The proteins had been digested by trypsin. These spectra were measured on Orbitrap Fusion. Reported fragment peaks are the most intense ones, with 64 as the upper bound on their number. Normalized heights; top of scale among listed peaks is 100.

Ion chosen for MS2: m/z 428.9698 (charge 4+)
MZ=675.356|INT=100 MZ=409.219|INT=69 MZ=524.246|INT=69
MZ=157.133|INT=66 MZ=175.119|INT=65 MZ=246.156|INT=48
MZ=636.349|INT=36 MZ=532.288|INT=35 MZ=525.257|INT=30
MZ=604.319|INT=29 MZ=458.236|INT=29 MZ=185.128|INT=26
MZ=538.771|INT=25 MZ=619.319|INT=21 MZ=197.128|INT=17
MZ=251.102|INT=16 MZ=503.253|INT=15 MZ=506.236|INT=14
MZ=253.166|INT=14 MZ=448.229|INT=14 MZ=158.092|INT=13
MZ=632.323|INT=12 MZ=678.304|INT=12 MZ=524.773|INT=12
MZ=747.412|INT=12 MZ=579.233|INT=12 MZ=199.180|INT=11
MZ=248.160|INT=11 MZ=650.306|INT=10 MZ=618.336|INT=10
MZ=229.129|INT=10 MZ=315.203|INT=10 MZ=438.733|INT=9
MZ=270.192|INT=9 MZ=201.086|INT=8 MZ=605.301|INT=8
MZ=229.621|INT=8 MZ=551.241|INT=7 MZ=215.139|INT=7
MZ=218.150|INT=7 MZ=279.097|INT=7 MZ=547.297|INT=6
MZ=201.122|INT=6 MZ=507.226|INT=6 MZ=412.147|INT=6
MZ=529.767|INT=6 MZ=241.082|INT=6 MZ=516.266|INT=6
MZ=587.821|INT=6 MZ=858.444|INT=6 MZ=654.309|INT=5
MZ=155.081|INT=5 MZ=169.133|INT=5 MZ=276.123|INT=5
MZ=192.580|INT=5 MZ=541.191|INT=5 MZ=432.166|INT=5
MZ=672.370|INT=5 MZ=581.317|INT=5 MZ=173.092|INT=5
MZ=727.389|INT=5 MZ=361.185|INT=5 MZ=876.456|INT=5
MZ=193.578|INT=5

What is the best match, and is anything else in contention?
LRFDSKEEALDYAR (confidence 99%)

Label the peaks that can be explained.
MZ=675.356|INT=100[?] MZ=409.219|INT=69[y3] MZ=524.246|INT=69[y4]
MZ=157.133|INT=66[int(AL-CO)] MZ=175.119|INT=65[y1] MZ=246.156|INT=48[y2]
MZ=636.349|INT=36[?] MZ=532.288|INT=35[b4] MZ=525.257|INT=30[?]
MZ=604.319|INT=29[?] MZ=458.236|INT=29[?] MZ=185.128|INT=26[int(AL)]
MZ=538.771|INT=25[b9(2+)] MZ=619.319|INT=21[b5] MZ=197.128|INT=17[?]
MZ=251.102|INT=16[int(DY-CO)] MZ=503.253|INT=15[b8(2+)] MZ=506.236|INT=14[y4-H2O]
MZ=253.166|INT=14[b2-NH3] MZ=448.229|INT=14[?] MZ=158.092|INT=13[y1-NH3]
MZ=632.323|INT=12[?] MZ=678.304|INT=12[?] MZ=524.773|INT=12[?]
MZ=747.412|INT=12[b6] MZ=579.233|INT=12[?] MZ=199.180|INT=11[?]
MZ=248.160|INT=11[?] MZ=650.306|INT=10[?] MZ=618.336|INT=10[?]
MZ=229.129|INT=10[y2-NH3] MZ=315.203|INT=10[?] MZ=438.733|INT=9[b7(2+)]
MZ=270.192|INT=9[b2] MZ=201.086|INT=8[int(EA)] MZ=605.301|INT=8[?]
MZ=229.621|INT=8[?] MZ=551.241|INT=7[?] MZ=215.139|INT=7[?]
MZ=218.150|INT=7[?] MZ=279.097|INT=7[int(DY)] MZ=547.297|INT=6[?]
MZ=201.122|INT=6[?] MZ=507.226|INT=6[?] MZ=412.147|INT=6[?]
MZ=529.767|INT=6[b9-H2O(2+)] MZ=241.082|INT=6[?] MZ=516.266|INT=6[?]
MZ=587.821|INT=6[?] MZ=858.444|INT=6[b7-H2O] MZ=654.309|INT=5[?]
MZ=155.081|INT=5[?] MZ=169.133|INT=5[?] MZ=276.123|INT=5[?]
MZ=192.580|INT=5[?] MZ=541.191|INT=5[?] MZ=432.166|INT=5[?]
MZ=672.370|INT=5[?] MZ=581.317|INT=5[?] MZ=173.092|INT=5[int(EA-CO)]
MZ=727.389|INT=5[?] MZ=361.185|INT=5[?] MZ=876.456|INT=5[b7]
MZ=193.578|INT=5[?]

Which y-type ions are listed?
y1, y2, y3 and y4.

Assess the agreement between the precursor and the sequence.
Theoretical m/z 428.9705; mass error -1.7 ppm.